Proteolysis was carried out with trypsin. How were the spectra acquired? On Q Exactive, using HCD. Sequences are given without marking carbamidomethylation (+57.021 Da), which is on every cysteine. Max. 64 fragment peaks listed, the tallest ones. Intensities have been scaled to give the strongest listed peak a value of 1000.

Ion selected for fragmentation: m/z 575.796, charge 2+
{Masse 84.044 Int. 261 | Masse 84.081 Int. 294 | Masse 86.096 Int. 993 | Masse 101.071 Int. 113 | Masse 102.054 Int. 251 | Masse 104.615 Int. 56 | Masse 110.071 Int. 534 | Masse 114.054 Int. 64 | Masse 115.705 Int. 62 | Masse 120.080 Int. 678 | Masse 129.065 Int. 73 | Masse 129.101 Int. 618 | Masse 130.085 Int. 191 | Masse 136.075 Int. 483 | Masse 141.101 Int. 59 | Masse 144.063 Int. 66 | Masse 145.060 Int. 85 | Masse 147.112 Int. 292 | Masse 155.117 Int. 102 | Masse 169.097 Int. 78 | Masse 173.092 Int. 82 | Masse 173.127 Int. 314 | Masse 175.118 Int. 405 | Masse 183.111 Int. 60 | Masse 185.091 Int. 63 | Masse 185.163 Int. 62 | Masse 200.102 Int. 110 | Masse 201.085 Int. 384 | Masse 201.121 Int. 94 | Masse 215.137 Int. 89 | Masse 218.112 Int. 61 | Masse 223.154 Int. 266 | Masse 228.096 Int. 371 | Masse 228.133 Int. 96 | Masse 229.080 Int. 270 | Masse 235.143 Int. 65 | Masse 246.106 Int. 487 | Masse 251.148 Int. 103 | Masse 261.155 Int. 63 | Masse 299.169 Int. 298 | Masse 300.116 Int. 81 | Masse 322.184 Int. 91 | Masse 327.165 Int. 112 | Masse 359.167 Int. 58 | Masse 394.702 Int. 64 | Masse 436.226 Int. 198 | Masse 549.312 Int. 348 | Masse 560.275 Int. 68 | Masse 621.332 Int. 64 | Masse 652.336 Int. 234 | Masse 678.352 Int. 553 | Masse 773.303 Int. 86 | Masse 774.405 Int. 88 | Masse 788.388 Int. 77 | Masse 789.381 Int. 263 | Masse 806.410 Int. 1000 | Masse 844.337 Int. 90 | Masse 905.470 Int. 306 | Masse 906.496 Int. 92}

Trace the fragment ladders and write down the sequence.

Precursor (2+) at m/z 575.796: neutral mass 1149.577 Da.

y series, C-terminal residue first, counted from water plus a proton (19.018):
y1 175.118: +156.100 = R
y2 322.184: +147.066 = F
y3 436.226: +114.042 = N
y4 549.312: +113.086 = L/I
y5 678.352: +129.040 = E
y6 806.410: +128.058 = Q
y7 905.470: +99.060 = V
End of the y ladder to MH+: 245.11 = an unread stretch

b fragments, read from the N-terminus, starting with one proton (1.007):
b2 145.060: +144.053 = a gap, perhaps G + S
b3 246.106: +101.046 = T

These singly charged ions give only part of the sequence: {144.053}TVQELNFR. Each L may be isoleucine.

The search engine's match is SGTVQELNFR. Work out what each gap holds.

144.053: SG, 144.053 by calculation
Peptide mass: 1149.578 Da (calculated).

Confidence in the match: very high
Peaks accounted for:
84.044  immonium E-H2O
86.096  immonium L/I
101.071  immonium Q
102.054  immonium E
120.080  immonium F
145.060  b2
173.127  TV-CO internal
175.118  y1
183.111  TV-H2O internal
201.121  TV internal
218.112  a3
228.096  b3-H2O
228.133  VQ internal
246.106  b3
322.184  y2
327.165  b4-H2O
394.702  y6-H2O(2+)
436.226  y3
549.312  y4
678.352  y5
788.388  y6-H2O
789.381  y6-NH3
806.410  y6
905.470  y7